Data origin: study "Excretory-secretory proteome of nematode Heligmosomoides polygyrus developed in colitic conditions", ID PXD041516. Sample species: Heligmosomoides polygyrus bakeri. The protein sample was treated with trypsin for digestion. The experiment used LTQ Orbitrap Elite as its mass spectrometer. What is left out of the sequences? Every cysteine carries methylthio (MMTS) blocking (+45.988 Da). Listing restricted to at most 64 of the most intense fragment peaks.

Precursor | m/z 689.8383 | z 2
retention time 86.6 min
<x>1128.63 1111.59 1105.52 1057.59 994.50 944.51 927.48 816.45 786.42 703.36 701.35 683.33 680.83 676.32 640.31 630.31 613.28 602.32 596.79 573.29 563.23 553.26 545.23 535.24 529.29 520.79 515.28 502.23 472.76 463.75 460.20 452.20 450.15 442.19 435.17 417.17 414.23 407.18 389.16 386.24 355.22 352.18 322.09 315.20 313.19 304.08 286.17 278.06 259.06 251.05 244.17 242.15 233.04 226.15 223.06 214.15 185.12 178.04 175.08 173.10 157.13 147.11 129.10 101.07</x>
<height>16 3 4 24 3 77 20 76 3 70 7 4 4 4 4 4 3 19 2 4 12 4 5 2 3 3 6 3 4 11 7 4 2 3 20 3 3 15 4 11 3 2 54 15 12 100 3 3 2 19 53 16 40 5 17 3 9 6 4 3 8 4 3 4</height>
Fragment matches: 147.11 (y1 +K), 244.17 (y2 +P), 315.20 (y3 +A), 386.24 (y4 +A), 515.28 (y5 +E), 602.32 (y6 +S), 703.36 (y7 +T), 352.18 (y7++), 816.45 (y8 +I), 944.51 (y9 +Q), 472.76 (y9++), 1057.59 (y10 +L), 1128.63 (y11 +A), 251.05 (b2 +CT), 322.09 (b3 +A), 435.17 (b4 +L), 563.23 (b5 +Q), 676.32 (b6 +I), 226.15 (y2-H2O), 927.48 (y9-NH3), 463.75 (y9-H2O++), 520.79 (y10-NH3++), 1111.59 (y11-NH3), 233.04 (b2-H2O), 304.08 (b3-H2O), 417.17 (b4-H2O), 223.06 (a2), 407.18 (a4), 535.24 (a5), 214.15 (int(LQ-CO)), 242.15 (int(LQ)), 286.17 (int(TAL)), 313.19 (int(ALQ)), 101.07 (immonium Q)
Possible peptides:
  CTALQITSEAAPK (0.99)
Modified residues: only the fixed ones | Mass error: -0.9 ppm | Intensity explained: 86% | Bond coverage: 11 of 12 | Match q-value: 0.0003 | Taxon: Heligmosomoides polygyrus | Order not fixed by the main ion series: C1-T2